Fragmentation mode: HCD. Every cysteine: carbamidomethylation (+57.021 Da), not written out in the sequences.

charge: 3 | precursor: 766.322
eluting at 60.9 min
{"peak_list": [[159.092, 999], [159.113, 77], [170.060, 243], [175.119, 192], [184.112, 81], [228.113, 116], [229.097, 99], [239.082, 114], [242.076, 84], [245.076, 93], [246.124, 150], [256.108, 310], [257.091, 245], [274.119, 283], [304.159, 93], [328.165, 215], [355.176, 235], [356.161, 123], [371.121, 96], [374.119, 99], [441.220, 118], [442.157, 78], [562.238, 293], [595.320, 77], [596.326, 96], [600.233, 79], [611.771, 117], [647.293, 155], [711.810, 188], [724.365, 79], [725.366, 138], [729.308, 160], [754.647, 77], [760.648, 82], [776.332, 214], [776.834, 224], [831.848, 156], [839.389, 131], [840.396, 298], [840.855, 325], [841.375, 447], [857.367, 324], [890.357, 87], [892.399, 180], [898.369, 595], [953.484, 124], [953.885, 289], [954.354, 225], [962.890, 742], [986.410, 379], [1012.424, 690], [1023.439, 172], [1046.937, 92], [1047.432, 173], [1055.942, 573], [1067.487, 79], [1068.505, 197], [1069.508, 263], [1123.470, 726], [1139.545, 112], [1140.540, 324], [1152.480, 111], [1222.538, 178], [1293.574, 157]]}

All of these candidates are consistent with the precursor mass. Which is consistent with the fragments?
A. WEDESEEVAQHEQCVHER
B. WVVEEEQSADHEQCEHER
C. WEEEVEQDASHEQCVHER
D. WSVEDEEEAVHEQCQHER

WSVEDEEEAVHEQCQHER, option D.

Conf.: 0.99
Fragment assignments: imm. W 159.09, y15^2 962.89, y8 1123.47, y16^2 1012.42, y14^2 898.37, y17^2 1055.94, y7 986.41, y13^2 840.86, y6 857.37, b2-H2O 256.11, y8^2 562.24, y15-H2O^2 953.89, b2 274.12, b3-H2O 355.18, y12^2 M+1 776.83, y12^2 776.33, y1 175.12, y11^2 711.81, y9 1222.54, y17-NH3^2 1047.43, y5 729.31, y10 1293.57, y13-H2O^2 831.85, y10^2 647.29, a2 246.12, y3 441.22, y9^2 611.77, internal EDE 374.12, internal ED 245.08, y2 304.16, y17-H2O^2 1046.94, precursor-NH3^3 760.65